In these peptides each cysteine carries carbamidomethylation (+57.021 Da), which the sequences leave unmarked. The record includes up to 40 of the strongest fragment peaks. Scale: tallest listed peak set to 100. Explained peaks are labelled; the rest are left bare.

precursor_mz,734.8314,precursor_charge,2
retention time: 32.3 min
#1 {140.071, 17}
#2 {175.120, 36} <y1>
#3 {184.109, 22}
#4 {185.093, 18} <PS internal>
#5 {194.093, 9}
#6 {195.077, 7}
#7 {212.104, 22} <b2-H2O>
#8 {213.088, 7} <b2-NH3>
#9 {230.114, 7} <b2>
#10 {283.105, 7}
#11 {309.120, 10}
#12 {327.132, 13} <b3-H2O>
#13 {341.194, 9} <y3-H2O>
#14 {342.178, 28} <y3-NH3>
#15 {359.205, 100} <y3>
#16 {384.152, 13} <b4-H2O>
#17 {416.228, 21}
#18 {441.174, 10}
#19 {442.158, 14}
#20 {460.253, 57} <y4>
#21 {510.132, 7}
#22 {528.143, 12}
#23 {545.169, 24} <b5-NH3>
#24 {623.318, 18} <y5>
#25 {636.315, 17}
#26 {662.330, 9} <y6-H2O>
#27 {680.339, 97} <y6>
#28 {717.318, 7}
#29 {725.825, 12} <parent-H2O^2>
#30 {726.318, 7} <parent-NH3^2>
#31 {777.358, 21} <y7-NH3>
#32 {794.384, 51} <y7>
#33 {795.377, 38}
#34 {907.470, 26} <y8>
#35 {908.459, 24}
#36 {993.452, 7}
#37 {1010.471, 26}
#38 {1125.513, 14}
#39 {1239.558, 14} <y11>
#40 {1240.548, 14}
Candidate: QTN(deam)GCLNGYTPSR
Confidence: strong
Not ruled out: QTNGCLN(deam)GYTPSR [very weak]
The peaks do not settle the modification site.
Formula: C59H93N19O23S; Error: +4.8 ppm; Bond coverage: 8 of 12; Protein match: Uridine-cytidine kinase 2 (UCK2, Q9BZX2); Measured neutral mass: 1467.648 Da; Residues the ladder does not order: Q1-T2, N3-C5, P11-S12

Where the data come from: The biological material was derived from Homo sapiens. Proteins were digested with trypsin. Precursors were fragmented using HCD.